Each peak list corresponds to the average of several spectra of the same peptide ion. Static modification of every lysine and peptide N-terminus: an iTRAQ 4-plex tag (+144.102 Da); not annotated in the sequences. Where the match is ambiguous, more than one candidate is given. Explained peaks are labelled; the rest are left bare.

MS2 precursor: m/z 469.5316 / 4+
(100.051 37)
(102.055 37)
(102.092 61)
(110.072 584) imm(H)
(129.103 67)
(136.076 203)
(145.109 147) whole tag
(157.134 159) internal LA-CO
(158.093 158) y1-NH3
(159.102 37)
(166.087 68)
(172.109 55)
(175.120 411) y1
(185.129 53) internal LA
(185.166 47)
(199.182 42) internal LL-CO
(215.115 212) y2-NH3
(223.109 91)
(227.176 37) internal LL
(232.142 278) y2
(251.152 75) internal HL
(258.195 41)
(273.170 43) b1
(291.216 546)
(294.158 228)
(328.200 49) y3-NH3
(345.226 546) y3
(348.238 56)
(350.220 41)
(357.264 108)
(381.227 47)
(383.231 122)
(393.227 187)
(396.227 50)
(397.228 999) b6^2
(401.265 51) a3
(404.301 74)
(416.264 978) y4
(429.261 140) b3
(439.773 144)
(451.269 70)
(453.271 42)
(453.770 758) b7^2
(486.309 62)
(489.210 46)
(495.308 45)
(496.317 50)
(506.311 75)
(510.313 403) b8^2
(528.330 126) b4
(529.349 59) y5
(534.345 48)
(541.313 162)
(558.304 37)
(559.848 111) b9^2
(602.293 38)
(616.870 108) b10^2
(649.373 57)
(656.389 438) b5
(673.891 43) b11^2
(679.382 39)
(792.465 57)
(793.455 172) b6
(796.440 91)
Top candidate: QGVVQHLLVNNLAIGR
Estimated confidence: 99%
Formula: C80[13C]3H143N26[15N]O22
Calculated mass: 1874.0972 Da
Intensity explained: 69%
Cleavages seen: 14 of 15

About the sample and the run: Derived from Plasmodium falciparum. Fragmentation technique: HCD.